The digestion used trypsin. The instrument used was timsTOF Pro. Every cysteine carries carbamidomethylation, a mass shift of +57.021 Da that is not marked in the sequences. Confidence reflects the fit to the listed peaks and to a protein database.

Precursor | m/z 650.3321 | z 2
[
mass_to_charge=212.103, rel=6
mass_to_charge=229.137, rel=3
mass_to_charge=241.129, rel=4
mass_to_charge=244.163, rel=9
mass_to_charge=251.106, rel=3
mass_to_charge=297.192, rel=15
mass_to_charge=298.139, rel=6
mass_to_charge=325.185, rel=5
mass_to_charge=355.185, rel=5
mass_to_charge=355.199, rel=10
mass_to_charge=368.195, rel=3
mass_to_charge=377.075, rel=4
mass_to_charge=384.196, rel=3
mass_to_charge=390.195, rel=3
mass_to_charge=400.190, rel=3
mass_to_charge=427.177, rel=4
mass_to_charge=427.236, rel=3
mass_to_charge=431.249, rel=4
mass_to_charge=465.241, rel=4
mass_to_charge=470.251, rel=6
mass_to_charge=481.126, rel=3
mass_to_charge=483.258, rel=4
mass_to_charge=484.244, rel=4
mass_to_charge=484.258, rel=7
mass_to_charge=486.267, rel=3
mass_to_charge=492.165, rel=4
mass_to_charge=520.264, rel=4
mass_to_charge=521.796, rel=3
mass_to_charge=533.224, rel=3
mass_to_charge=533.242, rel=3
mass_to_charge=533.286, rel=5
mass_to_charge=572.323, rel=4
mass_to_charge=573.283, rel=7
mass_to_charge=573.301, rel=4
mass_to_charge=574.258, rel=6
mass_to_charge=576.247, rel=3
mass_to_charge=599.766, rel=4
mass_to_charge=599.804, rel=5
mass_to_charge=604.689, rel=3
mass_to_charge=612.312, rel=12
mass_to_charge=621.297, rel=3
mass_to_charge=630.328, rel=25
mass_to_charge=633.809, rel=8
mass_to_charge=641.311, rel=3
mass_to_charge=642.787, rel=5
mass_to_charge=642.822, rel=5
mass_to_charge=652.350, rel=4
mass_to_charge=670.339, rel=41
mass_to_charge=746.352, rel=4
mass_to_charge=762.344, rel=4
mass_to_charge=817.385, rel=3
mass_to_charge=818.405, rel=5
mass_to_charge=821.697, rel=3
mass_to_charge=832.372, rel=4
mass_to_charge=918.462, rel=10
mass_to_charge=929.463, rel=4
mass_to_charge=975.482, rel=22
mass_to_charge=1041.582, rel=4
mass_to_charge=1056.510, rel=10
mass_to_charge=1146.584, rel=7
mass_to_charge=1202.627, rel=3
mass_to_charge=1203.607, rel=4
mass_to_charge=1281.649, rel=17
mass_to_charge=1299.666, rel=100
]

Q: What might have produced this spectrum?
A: PGGLGTFPAEEPK
Probability: 0.99
Other contenders: none

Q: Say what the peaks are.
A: 212.103 b3, 244.163 y2, 297.192 a4, 298.139 internal PAE, 325.185 b4, 355.199 y3-H2O, 465.241 b6-H2O, 483.258 b6, 484.244 y4-H2O, 573.283 y5, 573.301 y11²⁺, 612.312 b7-H2O, 630.328 b7, 670.339 y6, 918.462 y8, 975.482 y9, 1056.510 b11, 1202.627 y12, 1299.666 p

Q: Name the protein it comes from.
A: Membrane alanine aminopeptidase (CCNA_01202, A0A0H3C5Y0), residues 789 to 801.

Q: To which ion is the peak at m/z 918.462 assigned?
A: That peak, m/z 918.462, is y8: the last 8 residues (TFPAEEPK), charge 1+.

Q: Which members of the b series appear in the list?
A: b3, b4, b6, b7 and b11.

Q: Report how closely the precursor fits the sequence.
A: m/z (calc) = 650.3326; error = -0.8 ppm.